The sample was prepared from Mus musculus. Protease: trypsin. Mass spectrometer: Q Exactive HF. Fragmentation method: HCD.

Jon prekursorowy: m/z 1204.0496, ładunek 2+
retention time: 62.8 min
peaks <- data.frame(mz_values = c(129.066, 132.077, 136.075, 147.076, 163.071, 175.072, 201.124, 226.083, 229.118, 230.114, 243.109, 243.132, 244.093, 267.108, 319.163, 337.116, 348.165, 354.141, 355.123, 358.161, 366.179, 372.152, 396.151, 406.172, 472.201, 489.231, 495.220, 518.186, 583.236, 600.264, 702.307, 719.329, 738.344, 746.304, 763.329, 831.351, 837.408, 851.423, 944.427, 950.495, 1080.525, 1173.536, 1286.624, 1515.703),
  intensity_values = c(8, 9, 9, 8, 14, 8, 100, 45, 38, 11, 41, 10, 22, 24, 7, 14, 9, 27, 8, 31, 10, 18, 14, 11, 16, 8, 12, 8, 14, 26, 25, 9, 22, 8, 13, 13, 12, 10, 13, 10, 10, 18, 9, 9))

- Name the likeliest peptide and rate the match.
  - DIENQYETQITQIEHEVSSSG | very strong

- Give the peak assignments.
  imm. Y (136.075), int. SS-CO (147.076), y2 (163.071), int. SS (175.072), a2 (201.124), int. EN-H2O (226.083), b2 (229.118), int. TQ (230.114), int. NQ (243.109), int. IE (243.132), int. EN (244.093), int. EH (267.108), int. HEV-H2O (348.165), int. ENQ-H2O (354.141), b3 (358.161), int. HEV (366.179), int. ENQ (372.152), int. EHE (396.151), int. NQY (406.172), b4 (472.201), int. EHEV (495.220), b5-NH3 (583.236), b5 (600.264), y7 (702.307), b6-NH3 (746.304), b6 (763.329), y8 (831.351), y9 (944.427), y11 (1173.536), y12 (1286.624)

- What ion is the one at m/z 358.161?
  For m/z 358.161, the assignment is b3: the first 3 residues (DIE), charge 1+.

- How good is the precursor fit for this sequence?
  With a calculated m/z of 1204.0484, the error comes to +1.0 ppm.

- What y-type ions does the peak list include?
  y2, y7, y8, y9, y11 and y12.